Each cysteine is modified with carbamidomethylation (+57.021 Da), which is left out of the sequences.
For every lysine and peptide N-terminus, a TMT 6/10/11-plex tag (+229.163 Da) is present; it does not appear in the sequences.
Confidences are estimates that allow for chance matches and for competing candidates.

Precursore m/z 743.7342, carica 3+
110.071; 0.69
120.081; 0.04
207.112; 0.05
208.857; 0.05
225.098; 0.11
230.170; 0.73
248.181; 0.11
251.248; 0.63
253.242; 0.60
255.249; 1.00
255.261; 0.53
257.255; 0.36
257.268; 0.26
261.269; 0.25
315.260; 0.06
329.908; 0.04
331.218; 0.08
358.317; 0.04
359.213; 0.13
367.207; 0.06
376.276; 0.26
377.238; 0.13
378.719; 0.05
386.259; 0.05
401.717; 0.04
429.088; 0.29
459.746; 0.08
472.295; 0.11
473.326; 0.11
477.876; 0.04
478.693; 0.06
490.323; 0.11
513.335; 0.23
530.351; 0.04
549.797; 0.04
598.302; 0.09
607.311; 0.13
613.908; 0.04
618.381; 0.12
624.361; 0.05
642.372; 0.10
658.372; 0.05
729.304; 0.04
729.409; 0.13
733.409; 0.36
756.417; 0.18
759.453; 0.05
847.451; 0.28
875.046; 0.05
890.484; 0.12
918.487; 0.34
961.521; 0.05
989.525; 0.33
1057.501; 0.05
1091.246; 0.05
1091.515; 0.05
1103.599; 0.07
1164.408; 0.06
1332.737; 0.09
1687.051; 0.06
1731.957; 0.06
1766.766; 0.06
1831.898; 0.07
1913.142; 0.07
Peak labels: 376.276 y1+, 513.335 y2+, 642.372 y3+, 756.417 y4+, 1103.599 y7+, 377.238 b1+, 490.323 b2+, 618.381 b3+, 733.409 b4+, 847.451 b5+, 918.487 b6+, 989.525 b7+, 607.311 b9++, 624.361 y3-H2O+, 598.302 b9-H2O++, 110.071 immonium H, 120.081 immonium F, 230.170 tag ion
Sequences that fit: {"FLQDNAAHSFLNEHK": "very strong"}
Chemical formula: C95[13C]8H155N25[15N]2O28
Theoretical neutral mass: 2228.1744 Da
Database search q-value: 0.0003
From protein: peptidylprolyl isomerase (A0A3Q2E8D5)
Position in protein: 27-41
Protein's organism: Cyprinodon variegatus
Observed mass: 2228.181 Da

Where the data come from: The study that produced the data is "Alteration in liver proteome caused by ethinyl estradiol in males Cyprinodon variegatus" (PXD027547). The sample was obtained from Cyprinodon variegatus. Sample details: run type: fraction series; material: liver; sex: male; TMT mix: 5 ethinyl estradiol 100 ng/L pools and 5 solvent control (DMSO) pools; time: 7 days exposure. Proteins were proteolysed with trypsin. The instrument was LTQ Orbitrap Elite.